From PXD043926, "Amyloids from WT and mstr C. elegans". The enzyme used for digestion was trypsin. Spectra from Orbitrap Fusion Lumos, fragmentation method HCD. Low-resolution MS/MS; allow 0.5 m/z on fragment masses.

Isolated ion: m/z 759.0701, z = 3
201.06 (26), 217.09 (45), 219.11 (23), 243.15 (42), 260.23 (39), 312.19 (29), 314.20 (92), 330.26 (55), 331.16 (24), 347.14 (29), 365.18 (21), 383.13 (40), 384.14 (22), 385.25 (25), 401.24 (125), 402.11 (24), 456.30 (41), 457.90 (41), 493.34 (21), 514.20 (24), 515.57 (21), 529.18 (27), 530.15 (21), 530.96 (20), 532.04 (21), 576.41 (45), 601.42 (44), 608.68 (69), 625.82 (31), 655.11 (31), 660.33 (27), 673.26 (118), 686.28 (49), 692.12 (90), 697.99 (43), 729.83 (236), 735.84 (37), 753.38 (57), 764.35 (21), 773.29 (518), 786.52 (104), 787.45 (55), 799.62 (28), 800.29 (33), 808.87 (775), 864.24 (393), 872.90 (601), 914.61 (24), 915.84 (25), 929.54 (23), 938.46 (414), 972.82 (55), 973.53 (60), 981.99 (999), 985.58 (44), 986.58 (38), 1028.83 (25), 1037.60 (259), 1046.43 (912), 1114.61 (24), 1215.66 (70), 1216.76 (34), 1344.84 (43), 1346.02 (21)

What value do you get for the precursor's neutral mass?
2274.188 Da, obtained as 3 × (m/z − 1.00728).

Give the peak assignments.
314.20 b3, 401.24 b4 or y3, 457.90 y8²⁺, 493.34 y9²⁺, 601.42 y5, 660.33 b6, 673.26 y12²⁺, 692.12 y19-H2O³⁺ or y19-NH3³⁺, 773.29 y14²⁺, 786.52 y7, 787.45 y7+i, 808.87 y15²⁺, 872.90 y16²⁺, 914.61 y8, 938.46 b18²⁺ or y17²⁺, 981.99 y18²⁺, 1046.43 y19²⁺, 1114.61 y10, 1215.66 y11, 1216.76 y11+i, 1344.84 y12, 1346.02 y12+i

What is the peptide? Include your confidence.
ALESMQASLETEAKGKAELLR
Chance of being right: 99%

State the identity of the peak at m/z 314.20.
m/z 314.20 is identified as b3, representing the first 3 residues (ALE), charge 1+.